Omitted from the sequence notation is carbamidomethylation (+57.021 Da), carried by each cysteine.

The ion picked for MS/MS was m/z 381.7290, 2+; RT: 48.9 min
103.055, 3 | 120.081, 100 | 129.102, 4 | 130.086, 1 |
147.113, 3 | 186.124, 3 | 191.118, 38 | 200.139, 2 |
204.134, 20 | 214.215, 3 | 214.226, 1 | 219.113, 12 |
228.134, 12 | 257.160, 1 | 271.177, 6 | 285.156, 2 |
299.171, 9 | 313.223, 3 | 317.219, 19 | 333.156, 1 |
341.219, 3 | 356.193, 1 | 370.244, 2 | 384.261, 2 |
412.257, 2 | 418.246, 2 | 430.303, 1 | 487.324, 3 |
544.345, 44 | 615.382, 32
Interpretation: FAGGIIGK
Estimated confidence: 99%
Other contenders: n/a
PTMs: none
Monoisotopic mass: 761.4436 Da
Share of listed intensity explained: 91%
Bond coverage: 7 of 7
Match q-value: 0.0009
Observed mass: 761.443 Da
Order not fixed by the main ion series: none
Peak labels: 147.11 y1 | 204.13 y2 | 317.22 y3 | 430.30 y4 | 487.32 y5 | 544.35 y6 | 615.38 y7 | 219.11 b2 | 333.16 b4 | 129.10 y1-H2O | 130.09 y1-NH3 | 186.12 y2-H2O | 191.12 a2 | 228.13 int GGI | 299.17 int AGGI | 341.22 int GGII | 120.08 Imm-F

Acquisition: The sample under study is from Stylophora pistillata. Conditions of this sample: material: skeleton (cleaned skeletal powder); treatment: BS3 cross-linking; extract: EDTA-soluble skeletal organic matrix. Peptides were produced with trypsin as the protease. Acquisition was done on Q Exactive HF.